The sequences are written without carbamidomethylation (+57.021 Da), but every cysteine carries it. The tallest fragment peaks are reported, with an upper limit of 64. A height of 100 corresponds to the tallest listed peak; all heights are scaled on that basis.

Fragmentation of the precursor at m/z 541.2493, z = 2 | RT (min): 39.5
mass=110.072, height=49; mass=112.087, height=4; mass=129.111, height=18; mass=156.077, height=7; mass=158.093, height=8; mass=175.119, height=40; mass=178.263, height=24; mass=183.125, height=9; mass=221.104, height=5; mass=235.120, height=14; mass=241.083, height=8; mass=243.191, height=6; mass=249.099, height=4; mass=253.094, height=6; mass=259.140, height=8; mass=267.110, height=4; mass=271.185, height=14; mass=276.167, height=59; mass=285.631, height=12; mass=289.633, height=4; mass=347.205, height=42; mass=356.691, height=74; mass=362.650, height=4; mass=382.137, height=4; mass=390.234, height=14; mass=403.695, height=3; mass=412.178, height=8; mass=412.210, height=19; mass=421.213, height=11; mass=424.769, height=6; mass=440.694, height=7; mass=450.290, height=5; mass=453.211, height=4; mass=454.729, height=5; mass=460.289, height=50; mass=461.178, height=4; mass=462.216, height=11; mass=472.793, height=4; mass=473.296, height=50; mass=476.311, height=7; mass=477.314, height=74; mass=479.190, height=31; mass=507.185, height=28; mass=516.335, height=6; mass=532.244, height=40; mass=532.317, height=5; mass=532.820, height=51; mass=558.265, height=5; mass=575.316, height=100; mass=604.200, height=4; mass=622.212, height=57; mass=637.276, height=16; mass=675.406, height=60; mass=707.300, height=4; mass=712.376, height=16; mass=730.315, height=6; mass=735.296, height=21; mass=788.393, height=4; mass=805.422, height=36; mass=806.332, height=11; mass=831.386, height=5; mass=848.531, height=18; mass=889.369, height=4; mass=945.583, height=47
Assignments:
ion	m/z
y1	175.119
y2	276.167
y3	347.205
y4	460.289
y5	575.316
y6	712.376
y6(2+)	356.691
y7(2+)	421.213
b2	241.083
b4	507.185
b5	622.212
b6	735.296
b7	806.332
y1-NH3	158.093
y2-NH3	259.140
y7-H2O(2+)	412.210
b5-H2O	604.200
b8-H2O	889.369
a4	479.190
a6	707.300
prec-H2O(2+)	532.244
int(EH-H2O)	249.099
int(HD)	253.094
int(EH)	267.110
int(EHD)	382.137
H immonium	110.072
R-NH3 immonium	112.087
Sequence: (pyro)-QEEHDLATR
Confidence: very high, 99%
PTMs: cyclisation to pyroglutamate on the N-terminus
Precursor error: +0.4 ppm
Intensity explained: 55%
Source protein: RNA polymerase sigma factor (rpoH2, Q2K316)
Organism: Rhizobium etli
Measured neutral mass: 1080.484 Da
Residues whose order the peaks leave open: Q1-E2

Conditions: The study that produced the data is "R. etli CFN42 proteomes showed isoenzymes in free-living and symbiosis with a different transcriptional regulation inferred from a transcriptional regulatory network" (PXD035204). Species sampled: Rhizobium etli CFN 42. Sample details: strain: CFN42; material: free-living cells; setting: free-living culture; time: 6 h growth; medium: minimal medium with ammonium chloride and succinate. Enzyme: trypsin. Mass spectrometer LTQ, fragmentation HCD.